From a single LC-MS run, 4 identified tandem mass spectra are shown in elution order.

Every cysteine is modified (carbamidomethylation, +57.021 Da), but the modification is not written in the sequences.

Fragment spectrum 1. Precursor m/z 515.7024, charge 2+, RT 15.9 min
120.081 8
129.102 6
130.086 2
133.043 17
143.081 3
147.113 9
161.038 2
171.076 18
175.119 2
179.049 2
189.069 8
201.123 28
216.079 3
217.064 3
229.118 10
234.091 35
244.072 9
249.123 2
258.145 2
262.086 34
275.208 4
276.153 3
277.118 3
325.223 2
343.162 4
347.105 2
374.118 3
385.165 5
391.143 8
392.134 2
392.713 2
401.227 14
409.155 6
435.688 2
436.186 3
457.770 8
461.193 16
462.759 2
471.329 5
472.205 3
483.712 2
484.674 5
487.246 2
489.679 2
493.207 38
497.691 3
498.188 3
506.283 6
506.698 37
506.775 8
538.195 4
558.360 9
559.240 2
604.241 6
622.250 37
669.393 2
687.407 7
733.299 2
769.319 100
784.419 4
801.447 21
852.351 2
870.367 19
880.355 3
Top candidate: CTFEGCEK
Assignment confidence: 0.99
Identified fragments: F immonium = 120.081 | y1-18 = 129.102 | y1-17 = 130.086 | a1 = 133.043 | y1 = 147.113 | a2 = 234.091 | b2-18 = 244.072 | int. TF = 249.123 | y2-18 = 258.145 | b2 = 262.086 | y2 = 276.153 | int. FE = 277.118 | y6(2+) = 385.165 | b3-18 = 391.143 | b3 = 409.155 | y7(2+) = 435.688 | y3 = 436.186 | y4 = 493.207 | p-18(2+) = 506.698 | b4 = 538.195 | y5-18 = 604.241 | y5 = 622.250 | y6 = 769.319 | y7-18 = 852.351 | y7 = 870.367

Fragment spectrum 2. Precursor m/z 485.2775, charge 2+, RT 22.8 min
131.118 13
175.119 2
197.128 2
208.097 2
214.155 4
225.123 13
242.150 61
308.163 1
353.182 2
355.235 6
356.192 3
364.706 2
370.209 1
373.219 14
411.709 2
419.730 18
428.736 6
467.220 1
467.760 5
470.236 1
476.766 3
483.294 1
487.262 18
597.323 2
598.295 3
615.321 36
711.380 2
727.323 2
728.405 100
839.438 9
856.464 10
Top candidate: IQIQNPTR
Assignment confidence: 0.99
Identified fragments: y1 = 175.119 | a2 = 214.155 | b2-17 = 225.123 | b2 = 242.150 | y5(2+) = 308.163 | b3 = 355.235 | y3-17 = 356.192 | y6(2+) = 364.706 | int. QIQ = 370.209 | y3 = 373.219 | y7-18(2+) = 419.730 | y7(2+) = 428.736 | y4-17 = 470.236 | p-17(2+) = 476.766 | b4 = 483.294 | y4 = 487.262 | y5-17 = 598.295 | y5 = 615.321 | y6-17 = 711.380 | y6 = 728.405 | y7-17 = 839.438 | y7 = 856.464

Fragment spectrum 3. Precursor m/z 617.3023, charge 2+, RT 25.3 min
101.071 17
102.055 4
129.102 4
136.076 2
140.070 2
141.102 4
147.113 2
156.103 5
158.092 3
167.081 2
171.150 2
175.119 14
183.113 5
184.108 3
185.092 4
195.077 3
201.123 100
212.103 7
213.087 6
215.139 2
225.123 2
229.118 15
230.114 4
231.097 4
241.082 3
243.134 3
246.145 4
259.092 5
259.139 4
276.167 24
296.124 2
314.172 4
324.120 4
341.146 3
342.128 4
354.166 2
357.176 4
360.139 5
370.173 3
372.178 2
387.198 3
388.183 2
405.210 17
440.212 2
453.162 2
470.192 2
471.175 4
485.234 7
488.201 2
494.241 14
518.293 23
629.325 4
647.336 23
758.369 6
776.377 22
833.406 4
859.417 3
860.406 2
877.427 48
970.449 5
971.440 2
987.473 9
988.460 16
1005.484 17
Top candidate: DIQTEEIETR
Assignment confidence: 0.99
Identified fragments: Q immonium = 101.071 | E immonium = 102.055 | y1-17 = 158.092 | y1 = 175.119 | a2 = 201.123 | int. QT-18 = 212.103 | int. TE-18 = 213.087 | int. EI-28 = 215.139 | int. EI-18 = 225.123 | b2 = 229.118 | int. QT = 230.114 | int. TE = 231.097 | int. EE-18 = 241.082 | int. EI = 243.134 | int. EE = 259.092 | y2-17 = 259.139 | y2 = 276.167 | int. TEE-18 = 342.128 | int. EEI-18 = 354.166 | b3 = 357.176 | int. TEE = 360.139 | int. EEI = 372.178 | y3-18 = 387.198 | y3-17 = 388.183 | y3 = 405.210 | b4-18 = 440.212 | int. QTEE = 488.201 | y8-18(2+) = 494.241 | y4 = 518.293 | y5-18 = 629.325 | y5 = 647.336 | y6-18 = 758.369 | y6 = 776.377 | y7-18 = 859.417 | y7-17 = 860.406 | y7 = 877.427 | y8-18 = 987.473 | y8-17 = 988.460 | y8 = 1005.484

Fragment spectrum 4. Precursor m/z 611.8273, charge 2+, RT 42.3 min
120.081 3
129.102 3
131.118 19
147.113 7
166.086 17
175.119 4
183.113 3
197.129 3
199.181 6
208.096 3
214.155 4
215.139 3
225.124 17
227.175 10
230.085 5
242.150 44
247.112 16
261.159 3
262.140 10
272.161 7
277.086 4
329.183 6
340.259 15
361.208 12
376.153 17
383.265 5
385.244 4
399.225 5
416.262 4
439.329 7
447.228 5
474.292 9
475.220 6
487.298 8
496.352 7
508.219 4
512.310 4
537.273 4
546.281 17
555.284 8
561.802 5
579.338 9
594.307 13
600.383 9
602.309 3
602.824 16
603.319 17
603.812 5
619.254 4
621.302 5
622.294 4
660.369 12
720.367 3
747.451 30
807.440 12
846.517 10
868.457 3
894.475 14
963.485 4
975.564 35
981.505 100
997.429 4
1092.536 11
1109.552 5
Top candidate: LQSSFWIVDK
Assignment confidence: 0.99
Identified fragments: F immonium = 120.081 | y1-18 = 129.102 | y1 = 147.113 | a2 = 214.155 | b2-17 = 225.124 | b2 = 242.150 | y2 = 262.140 | b3 = 329.183 | y3 = 361.208 | y4 = 474.292 | int. SSFW = 508.219 | y9-18(2+) = 546.281 | y9(2+) = 555.284 | p-18(2+) = 602.824 | p-17(2+) = 603.319 | y5 = 660.369 | y6 = 807.440 | y7 = 894.475 | y8-18 = 963.485 | y8 = 981.505 | y9-17 = 1092.536 | y9 = 1109.552

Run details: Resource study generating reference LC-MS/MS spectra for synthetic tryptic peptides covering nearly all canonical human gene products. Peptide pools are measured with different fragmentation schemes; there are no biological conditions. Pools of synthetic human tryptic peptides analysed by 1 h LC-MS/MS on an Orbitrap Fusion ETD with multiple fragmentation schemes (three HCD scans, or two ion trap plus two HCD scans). Fragment ions were generated by HCD. No biological sample was used; the peptides were synthesised.